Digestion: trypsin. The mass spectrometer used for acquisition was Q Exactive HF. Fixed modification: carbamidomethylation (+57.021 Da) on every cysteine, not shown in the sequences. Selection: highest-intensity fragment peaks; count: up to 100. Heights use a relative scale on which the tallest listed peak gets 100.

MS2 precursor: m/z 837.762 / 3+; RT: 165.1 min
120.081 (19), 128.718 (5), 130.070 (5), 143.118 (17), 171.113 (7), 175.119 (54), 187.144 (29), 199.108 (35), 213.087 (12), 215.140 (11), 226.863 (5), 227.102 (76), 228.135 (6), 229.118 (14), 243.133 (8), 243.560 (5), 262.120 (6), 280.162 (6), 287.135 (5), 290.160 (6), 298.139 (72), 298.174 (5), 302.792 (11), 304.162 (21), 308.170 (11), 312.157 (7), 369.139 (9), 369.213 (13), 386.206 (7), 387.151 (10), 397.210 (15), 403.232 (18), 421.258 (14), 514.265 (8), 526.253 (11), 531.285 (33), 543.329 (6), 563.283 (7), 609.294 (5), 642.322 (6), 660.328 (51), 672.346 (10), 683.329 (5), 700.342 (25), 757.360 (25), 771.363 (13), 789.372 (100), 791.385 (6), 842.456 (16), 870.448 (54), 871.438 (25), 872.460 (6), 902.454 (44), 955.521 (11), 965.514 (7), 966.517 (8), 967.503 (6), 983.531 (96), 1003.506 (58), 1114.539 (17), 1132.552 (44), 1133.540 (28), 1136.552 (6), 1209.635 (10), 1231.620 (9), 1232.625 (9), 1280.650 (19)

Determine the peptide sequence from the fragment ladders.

Precursor: m/z 837.762; charge: 3+; neutral mass: 2510.264 Da.

y series from the C-terminal end, starting value H2O + H+ (19.018):
y1 175.119: +156.101 = R
y2 304.162: +129.043 = E
y3 403.232: +99.070 = V
y4 531.285: +128.053 = Q
y5 660.328: +129.043 = E
y6 789.372: +129.044 = E
y7 902.454: +113.082 = L/I
y8 1003.506: +101.052 = T
y9 1132.552: +129.046 = E
y10 1231.620: +99.068 = V
Taking the last y ion from MH+ leaves 1279.65 = a gap, not read here

Beginning at a proton (1.007), read the b ions from the N-terminus:
b 563.283: +562.276 = a gap, not read here
b 700.342: +137.059 = H
b 757.360: +57.018 = G
b 870.448: +113.088 = L/I
b 983.531: +113.083 = L/I
b 1209.635: +226.104 = a gap that could be E + P

Given the precursor mass, the b ion at 1209.635 and the y ion at 1231.620 break bonds that are 71.02 apart: A

So far the sequence reads [562.276]HGLL[226.104]AVETLEEQVER, with masses in place of the unread parts. L = Leu or Ile.

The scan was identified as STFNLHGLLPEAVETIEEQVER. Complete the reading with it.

562.276: STFNL, 562.275 by calculation
226.104: PE, 226.095 by calculation
The whole peptide comes to 2510.265 Da, against 2510.264 measured.

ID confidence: 0.99
What each peak is:
120.08 imm. F
143.12 int. GL-CO
171.11 int. GL
175.12 y1
187.14 int. TI-CO
199.11 int. PE-CO
215.14 int. TI
227.10 int. PE
228.14 int. NL
229.12 int. VE
243.13 int. IE
262.12 int. FN
287.14 y2-NH3
298.14 int. PEA
304.16 y2
308.17 int. LHG
369.14 int. EEQ-H2O
386.21 y3-NH3
387.15 int. EEQ
397.21 int. PEAV
403.23 y3
421.26 int. LHGL
514.27 y4-NH3
526.25 int. PEAVE
531.29 y4
563.28 b5
642.32 y5-H2O
660.33 y5
672.35 a6
700.34 b6
757.36 b7
771.36 y6-H2O
789.37 y6
842.46 a8
870.45 b8
902.45 y7
965.51 b9-H2O
966.52 b9-NH3
983.53 b9
1003.51 y8
1114.54 y9-H2O
1132.55 y9
1209.64 b11
1231.62 y10
1232.63 y10 isotope
1280.65 b12